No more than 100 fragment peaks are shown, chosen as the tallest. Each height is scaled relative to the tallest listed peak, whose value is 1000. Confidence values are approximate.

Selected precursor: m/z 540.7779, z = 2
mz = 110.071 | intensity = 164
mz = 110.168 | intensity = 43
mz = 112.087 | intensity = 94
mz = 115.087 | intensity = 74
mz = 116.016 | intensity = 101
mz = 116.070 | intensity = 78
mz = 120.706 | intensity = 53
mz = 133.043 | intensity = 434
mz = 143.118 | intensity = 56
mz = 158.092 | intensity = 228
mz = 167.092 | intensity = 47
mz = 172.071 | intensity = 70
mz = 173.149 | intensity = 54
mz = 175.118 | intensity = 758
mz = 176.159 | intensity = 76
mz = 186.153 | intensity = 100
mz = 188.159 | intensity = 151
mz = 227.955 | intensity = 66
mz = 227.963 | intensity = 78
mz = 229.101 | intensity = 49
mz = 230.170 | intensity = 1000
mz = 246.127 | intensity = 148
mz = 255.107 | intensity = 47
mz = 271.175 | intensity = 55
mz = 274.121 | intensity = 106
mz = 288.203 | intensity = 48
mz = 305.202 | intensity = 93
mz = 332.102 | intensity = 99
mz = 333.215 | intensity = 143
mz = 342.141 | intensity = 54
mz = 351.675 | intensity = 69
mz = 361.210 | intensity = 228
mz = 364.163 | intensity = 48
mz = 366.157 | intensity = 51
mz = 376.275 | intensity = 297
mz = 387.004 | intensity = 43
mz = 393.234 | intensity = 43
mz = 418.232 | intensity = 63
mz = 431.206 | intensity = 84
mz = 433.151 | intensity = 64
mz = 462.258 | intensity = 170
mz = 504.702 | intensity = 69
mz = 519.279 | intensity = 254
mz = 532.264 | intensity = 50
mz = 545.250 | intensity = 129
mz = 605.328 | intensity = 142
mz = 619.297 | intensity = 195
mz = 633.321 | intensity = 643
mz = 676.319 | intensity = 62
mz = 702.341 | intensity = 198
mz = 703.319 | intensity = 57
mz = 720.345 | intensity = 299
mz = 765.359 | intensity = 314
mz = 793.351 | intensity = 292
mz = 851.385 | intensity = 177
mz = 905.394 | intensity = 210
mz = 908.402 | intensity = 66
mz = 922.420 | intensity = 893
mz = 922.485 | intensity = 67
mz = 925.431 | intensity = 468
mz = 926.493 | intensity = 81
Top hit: [TMT6plex]-MTGNC[Carbamidomethyl]LR
Probability: 99%
PTMs: a TMT 6/10/11-plex tag on the N-terminus and carbamidomethylation on C5 | Chemical formula: C40[13C]4H78N13[15N]O13S2 | Calculated mass: 1079.5419 Da | Precursor mass error: -0.6 ppm | From protein: Ribosome biogenesis protein BRX1 homolog (CG11583, Q9VZE6) | Residues: 146-152 | Observed mass: 1079.541 Da
Fragment annotation: y1 at 175.118 | y2 at 288.203 | y5 at 619.297 | y6 at 720.345 | b1 at 361.210 | b2 at 462.258 | b3 at 519.279 | b4 at 633.321 | b5 at 793.351 | y1-NH3 at 158.092 | y2-NH3 at 271.175 | y3-NH3 at 431.206 | y4-NH3 at 545.250 | y6-NH3 at 703.319 | a1 at 333.215 | a4 at 605.328 | a5 at 765.359 | precursor-NH3 2+ at 532.264 | internal GNC[Carbamidomethyl] at 332.102 | internal TGNC[Carbamidomethyl] at 433.151 | imm R-NH3 at 112.087 | imm C(cam) at 133.043 | tag ion at 230.170

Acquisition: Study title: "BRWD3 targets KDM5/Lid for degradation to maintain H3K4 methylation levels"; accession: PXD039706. The sample originates from Drosophila melanogaster. Recorded for this sample: material: embryos; time: 18-24 h after egg laying; extract: anti-HA immunoprecipitation; mixed conditions: BRWD3-HA IP and Oregon-R control IP, 3 replicates each. Digestion was done with trypsin. MS2 spectra: HCD, acquired on Orbitrap Fusion.